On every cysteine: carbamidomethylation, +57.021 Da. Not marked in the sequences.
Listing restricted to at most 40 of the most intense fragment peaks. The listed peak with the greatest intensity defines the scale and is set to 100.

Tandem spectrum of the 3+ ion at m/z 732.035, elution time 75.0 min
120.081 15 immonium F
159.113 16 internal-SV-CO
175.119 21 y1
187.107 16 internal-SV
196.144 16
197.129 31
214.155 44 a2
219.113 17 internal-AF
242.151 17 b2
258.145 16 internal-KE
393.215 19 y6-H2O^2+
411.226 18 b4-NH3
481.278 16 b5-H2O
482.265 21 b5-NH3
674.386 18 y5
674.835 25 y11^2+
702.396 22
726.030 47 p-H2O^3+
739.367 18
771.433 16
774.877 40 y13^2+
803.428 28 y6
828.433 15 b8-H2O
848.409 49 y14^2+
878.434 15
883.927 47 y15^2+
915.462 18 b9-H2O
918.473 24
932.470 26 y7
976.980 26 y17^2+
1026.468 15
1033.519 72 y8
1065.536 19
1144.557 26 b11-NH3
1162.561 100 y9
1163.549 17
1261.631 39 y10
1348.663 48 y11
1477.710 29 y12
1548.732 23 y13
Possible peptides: {"QLSVAFAESVETEEELKER": "99%"}
Formula: C94H152N24O36
Monoisotopic mass: 2193.0801 Da
Explained intensity: 83%
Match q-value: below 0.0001
Protein: Inner membrane complex protein 24 (TGME49_258470, A0A125YLP9)
Residues: 48-66

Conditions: Sampled organism(s): Toxoplasma gondii ME49. Bead-bound proteins boiled in reducing buffer, partly separated on 12% Bis-Tris gel, Coomassie-stained, excised, reduced, alkylated, trypsin-digested in gel; 2 h C18 nanoLC on Orbitrap Eclipse, data-dependent HCD MS2. Proteins were cut into peptides with trypsin. The measurements were made on Orbitrap Eclipse.